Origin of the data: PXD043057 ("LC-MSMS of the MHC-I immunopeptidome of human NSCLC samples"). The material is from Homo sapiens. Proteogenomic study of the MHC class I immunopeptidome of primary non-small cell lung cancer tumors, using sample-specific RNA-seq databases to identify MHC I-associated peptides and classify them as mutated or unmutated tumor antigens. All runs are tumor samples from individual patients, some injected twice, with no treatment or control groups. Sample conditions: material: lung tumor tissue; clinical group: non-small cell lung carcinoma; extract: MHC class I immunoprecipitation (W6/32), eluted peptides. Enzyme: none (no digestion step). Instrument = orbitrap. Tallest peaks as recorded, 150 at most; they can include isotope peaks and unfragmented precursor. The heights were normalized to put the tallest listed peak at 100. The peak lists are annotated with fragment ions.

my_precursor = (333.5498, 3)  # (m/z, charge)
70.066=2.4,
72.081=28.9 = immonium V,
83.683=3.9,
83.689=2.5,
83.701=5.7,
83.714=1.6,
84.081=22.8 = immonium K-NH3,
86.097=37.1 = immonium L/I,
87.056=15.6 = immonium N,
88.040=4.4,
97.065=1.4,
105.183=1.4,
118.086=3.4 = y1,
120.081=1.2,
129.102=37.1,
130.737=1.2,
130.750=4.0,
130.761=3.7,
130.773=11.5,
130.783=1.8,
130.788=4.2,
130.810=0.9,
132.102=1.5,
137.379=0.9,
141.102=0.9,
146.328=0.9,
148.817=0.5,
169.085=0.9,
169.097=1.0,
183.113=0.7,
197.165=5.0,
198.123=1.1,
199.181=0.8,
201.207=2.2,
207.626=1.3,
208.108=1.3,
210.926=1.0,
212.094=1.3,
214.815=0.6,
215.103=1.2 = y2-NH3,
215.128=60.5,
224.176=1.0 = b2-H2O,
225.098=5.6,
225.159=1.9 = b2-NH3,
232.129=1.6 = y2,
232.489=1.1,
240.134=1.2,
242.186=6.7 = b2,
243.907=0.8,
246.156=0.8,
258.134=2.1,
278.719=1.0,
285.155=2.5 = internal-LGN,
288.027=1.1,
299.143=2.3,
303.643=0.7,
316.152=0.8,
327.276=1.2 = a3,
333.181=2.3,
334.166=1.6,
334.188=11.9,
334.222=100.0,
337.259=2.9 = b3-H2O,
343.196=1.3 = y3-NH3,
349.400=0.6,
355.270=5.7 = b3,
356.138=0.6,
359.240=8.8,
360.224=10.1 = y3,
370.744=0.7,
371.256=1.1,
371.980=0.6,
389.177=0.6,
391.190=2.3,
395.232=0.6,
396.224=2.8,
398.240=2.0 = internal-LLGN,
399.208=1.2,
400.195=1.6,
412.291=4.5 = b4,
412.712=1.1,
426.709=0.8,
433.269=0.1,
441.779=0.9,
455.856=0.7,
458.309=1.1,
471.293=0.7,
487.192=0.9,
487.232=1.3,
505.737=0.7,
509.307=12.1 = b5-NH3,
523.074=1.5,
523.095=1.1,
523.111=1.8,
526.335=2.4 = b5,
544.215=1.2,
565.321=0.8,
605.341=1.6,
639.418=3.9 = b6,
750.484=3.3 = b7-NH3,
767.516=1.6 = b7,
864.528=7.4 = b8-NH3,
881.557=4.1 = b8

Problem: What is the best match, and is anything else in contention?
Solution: KLLGNIKNV
Confidence in the match: 99%
Probably mixed in: SHFDGVRAL, 3+, precursor 334.51. Ions: 132.102 [y1], 225.098 [b2], 359.240 [y3], 458.309 [y4], 487.192 [b4], 544.215 [b5]